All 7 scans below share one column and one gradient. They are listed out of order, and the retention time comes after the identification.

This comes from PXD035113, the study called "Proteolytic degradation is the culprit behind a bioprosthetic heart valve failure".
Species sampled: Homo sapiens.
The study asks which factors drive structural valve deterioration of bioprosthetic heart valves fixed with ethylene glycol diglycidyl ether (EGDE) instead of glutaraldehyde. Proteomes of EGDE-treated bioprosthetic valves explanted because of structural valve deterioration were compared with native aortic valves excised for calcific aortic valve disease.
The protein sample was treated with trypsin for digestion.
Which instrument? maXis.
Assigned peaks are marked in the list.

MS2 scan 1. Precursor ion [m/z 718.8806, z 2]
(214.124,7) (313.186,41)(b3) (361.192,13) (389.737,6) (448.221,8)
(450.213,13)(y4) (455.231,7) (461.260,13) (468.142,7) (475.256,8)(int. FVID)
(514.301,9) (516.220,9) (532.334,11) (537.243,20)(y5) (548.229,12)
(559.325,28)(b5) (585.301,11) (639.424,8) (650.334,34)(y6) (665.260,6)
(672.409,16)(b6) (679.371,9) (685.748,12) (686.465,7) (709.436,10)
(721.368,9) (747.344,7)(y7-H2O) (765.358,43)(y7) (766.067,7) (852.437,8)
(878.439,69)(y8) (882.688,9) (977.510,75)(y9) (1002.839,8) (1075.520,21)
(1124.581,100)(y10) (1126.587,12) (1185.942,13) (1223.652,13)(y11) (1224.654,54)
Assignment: NVVFVIDISGSMR
Probability correct: 99%
Alternatives: none in contention
Retention time: 48.0 min

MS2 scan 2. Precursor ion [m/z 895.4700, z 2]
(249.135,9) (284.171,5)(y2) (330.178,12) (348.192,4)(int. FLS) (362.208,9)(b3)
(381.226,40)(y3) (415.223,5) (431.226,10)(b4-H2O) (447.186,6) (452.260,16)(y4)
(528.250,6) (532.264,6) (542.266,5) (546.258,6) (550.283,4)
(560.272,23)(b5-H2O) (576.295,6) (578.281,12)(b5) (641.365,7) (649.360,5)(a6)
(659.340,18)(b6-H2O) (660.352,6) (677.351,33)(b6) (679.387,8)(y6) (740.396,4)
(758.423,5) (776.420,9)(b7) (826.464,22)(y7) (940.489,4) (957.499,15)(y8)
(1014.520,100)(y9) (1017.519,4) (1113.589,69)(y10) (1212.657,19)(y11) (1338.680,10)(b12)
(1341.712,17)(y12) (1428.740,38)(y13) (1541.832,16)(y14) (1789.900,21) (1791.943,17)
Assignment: TFLSEVVGMFNIAPHK
Probability correct: 99%
Alternatives: none in contention
Retention time: 45.6 min

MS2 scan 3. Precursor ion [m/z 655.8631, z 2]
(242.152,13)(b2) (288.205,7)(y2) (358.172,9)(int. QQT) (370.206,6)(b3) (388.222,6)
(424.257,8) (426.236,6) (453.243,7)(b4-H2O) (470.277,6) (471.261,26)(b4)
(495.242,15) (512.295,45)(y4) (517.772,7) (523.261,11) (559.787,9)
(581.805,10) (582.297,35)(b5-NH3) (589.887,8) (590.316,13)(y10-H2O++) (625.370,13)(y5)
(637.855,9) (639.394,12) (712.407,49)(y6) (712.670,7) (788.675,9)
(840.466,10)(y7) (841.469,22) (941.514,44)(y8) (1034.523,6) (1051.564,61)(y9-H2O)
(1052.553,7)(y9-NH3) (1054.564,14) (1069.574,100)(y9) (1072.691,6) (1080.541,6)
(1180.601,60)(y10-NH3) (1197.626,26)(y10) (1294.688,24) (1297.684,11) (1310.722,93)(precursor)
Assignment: LQQTQSLHSLR
Probability correct: 99%
Alternatives: none in contention
Retention time: 11.2 min

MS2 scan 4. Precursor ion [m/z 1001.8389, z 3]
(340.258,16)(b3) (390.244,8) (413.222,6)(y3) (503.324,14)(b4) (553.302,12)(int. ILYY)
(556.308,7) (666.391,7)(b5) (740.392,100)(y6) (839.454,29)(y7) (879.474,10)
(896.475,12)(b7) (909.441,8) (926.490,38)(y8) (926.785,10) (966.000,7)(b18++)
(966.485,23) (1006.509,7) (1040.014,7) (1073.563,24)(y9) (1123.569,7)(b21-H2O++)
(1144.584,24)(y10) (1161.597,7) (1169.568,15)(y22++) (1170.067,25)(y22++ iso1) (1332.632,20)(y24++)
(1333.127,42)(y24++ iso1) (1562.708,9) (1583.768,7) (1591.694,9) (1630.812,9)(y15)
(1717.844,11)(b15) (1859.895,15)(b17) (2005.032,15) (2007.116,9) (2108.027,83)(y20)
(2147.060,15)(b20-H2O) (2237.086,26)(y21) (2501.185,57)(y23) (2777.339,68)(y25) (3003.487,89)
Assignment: IILYYTEPGSHVSQEAAAFSVPVMTHR
Probability correct: 99%
Alternatives: none in contention
Retention time: 32.9 min

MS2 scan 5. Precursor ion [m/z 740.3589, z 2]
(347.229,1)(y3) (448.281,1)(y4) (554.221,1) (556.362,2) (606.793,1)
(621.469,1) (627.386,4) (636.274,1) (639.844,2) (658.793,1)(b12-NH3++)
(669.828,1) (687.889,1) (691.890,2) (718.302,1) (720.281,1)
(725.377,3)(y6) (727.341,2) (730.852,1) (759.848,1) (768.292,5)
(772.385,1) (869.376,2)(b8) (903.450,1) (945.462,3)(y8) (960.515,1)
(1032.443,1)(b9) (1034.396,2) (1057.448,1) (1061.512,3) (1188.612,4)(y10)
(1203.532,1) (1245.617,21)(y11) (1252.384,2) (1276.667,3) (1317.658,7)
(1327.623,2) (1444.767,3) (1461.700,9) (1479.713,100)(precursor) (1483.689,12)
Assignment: YAGKDGYNYTLSK
Probability correct: 99%
Alternatives: none in contention
Retention time: 13.1 min

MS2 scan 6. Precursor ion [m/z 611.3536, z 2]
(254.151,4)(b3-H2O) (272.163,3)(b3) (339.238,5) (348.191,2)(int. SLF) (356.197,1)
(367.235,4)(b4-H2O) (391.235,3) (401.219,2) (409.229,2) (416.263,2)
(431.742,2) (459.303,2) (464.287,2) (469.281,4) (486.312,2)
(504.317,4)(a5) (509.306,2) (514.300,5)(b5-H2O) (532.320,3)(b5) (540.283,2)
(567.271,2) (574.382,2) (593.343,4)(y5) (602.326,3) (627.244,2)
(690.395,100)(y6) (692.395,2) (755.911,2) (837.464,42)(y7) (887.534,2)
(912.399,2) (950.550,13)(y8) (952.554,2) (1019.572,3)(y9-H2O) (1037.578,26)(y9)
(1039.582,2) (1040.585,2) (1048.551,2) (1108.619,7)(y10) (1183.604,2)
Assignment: LASLFPALFSR
Probability correct: 99%
Alternatives: none in contention
Retention time: 39.7 min

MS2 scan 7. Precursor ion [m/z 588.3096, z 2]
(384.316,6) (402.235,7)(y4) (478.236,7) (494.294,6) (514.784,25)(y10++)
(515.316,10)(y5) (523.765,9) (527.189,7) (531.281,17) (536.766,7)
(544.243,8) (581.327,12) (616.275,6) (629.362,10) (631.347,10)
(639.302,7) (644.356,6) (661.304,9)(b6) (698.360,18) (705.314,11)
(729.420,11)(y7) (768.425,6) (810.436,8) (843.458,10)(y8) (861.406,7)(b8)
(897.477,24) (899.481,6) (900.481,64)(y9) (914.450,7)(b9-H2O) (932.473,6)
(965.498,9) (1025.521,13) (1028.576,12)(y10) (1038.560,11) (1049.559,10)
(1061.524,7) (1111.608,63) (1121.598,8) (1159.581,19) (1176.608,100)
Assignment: M(+15.99)KGNVDISAPK
Probability correct: 99%
Alternatives: none in contention
Retention time: 9.5 min